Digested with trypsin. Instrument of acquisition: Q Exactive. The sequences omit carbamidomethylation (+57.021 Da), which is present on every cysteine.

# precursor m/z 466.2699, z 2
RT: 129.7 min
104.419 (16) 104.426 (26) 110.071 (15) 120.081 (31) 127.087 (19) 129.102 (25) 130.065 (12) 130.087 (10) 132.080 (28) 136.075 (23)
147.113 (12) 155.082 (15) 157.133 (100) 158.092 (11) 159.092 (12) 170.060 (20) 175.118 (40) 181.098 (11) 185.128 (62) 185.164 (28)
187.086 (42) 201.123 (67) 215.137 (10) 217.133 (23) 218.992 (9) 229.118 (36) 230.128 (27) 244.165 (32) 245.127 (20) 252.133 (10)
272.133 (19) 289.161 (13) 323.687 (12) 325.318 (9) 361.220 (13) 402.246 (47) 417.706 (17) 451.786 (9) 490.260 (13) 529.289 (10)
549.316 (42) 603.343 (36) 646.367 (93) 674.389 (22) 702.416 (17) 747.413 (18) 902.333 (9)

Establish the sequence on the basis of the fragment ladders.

Converting the precursor at m/z 466.2699 (2+) to neutral mass gives 930.525 Da.

Series: y; read from: C-terminus; start: water plus a proton (19.018):
y1 175.118: +156.100 = R
y2 289.161: +114.043 = N
y3 402.246: +113.085 = L/I
y4 549.316: +147.070 = F
y5 646.367: +97.051 = P
y6 747.413: +101.046 = T
Final y -> MH+: 184.12 = a gap that fits A + L/I (order open)

These steps get as far as [gap 184.12]TPFLNR, leaving the gaps open. L = Leu or Ile.

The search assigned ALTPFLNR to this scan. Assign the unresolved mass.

AL weighs 184.121, for the gap of 184.12.
The peptide's calculated mass is 930.529 Da.

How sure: high
Interpreted peaks:
- 120.081: imm. F
- 157.133: a2
- 158.092: y1-NH3
- 175.118: y1
- 185.128: b2
- 215.137: int(LT)
- 217.133: int(PF-CO)
- 245.127: int(PF)
- 272.133: y2-NH3
- 289.161: y2
- 323.687: y5(2+)
- 402.246: y3
- 549.316: y4
- 646.367: y5
- 747.413: y6